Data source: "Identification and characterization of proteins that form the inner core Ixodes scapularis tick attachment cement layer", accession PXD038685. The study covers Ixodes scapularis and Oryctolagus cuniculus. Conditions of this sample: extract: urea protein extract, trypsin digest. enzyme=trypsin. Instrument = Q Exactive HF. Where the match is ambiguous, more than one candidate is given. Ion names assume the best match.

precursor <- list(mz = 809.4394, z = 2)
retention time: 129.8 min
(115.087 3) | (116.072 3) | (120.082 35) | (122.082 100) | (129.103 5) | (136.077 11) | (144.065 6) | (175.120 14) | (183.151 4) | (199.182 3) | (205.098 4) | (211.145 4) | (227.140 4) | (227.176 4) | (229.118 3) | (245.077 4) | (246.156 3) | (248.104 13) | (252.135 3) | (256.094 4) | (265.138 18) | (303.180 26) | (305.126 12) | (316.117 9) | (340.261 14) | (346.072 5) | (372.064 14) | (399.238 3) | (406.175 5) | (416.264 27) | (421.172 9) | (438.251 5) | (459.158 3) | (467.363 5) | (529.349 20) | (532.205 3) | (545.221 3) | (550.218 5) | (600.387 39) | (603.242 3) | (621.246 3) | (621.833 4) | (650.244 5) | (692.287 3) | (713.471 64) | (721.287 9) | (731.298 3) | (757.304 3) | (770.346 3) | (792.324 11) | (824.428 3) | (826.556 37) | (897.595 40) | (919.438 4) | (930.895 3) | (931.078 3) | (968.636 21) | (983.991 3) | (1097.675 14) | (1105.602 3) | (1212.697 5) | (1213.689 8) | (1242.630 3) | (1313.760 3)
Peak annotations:
175.12  y1 +R
246.16  y2 +A
303.18  y3 +G
416.26  y4 +L
529.35  y5 +I
600.39  y6 +A
713.47  y7 +I
826.56  y8 +I
897.60  y9 +A
968.64  y10 +A
1097.68  y11 +E
1212.70  y12 +D
1313.76  y13 +T
248.10  b2 +(+43.01)-GF
305.13  b3 +G
406.18  b4 +T
650.24  b6 +DE
721.29  b7 +A
792.32  b8 +A
399.24  y4-NH3
199.18  internal II-CO
205.10  internal FG
227.18  internal II
245.08  internal DE
316.12  internal DEA
421.17  internal FGTD
120.08  immonium F
Top hit: (+43.01)-GFGTDEAAIIAILGAR
Reliability: very likely, 90%
Calculated mass: 1616.8522 Da; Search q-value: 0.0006; Neutral mass: 1616.864 Da; Order not fixed by the main ion series: G1-F2